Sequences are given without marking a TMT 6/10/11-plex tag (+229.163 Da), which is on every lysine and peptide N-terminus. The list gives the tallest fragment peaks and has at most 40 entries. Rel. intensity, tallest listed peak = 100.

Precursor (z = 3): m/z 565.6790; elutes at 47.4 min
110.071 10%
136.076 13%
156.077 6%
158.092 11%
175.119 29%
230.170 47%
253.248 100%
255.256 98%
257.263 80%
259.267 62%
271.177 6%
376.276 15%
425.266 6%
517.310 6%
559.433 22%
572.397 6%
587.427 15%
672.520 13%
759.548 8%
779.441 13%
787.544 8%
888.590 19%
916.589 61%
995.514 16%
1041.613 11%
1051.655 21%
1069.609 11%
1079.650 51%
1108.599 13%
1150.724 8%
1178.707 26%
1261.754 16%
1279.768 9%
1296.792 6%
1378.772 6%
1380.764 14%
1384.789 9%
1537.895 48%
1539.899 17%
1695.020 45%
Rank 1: KISEYVTQLR
Probability: 99%
Modifications: only the fixed ones
Elemental formula: C71[13C]8H133N17[15N]2O21
Bonds covered: 8 of 9
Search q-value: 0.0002
Protein: Ferritin (KIW84_076769, A0A9D4W0Q4)
Order not shown by the fragments: Q8-L9
Identified fragments: immonium Y 136.076 | y1-NH3 158.092 | y1 175.119 | whole tag 230.170 | y2-NH3 271.177 | y4 517.310 | a1 559.433 | b1 587.427 | a2 672.520 | a3 759.548 | y6 779.441 | b3 787.544 | a4 888.590 | b4 916.589 | y8 995.514 | a5 1051.655 | b5 1079.650 | y9 1108.599 | a6 1150.724 | b6 1178.707 | b7-H2O 1261.754 | b7 1279.768 | parent 1695.020

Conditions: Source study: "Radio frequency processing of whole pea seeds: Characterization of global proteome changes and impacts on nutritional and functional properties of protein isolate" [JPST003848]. The sample comes from Lathyrus oleraceus subsp. oleraceus. Sample details: material: seed protein isolate. Protein digestion was performed with trypsin. Instrument | Q Exactive.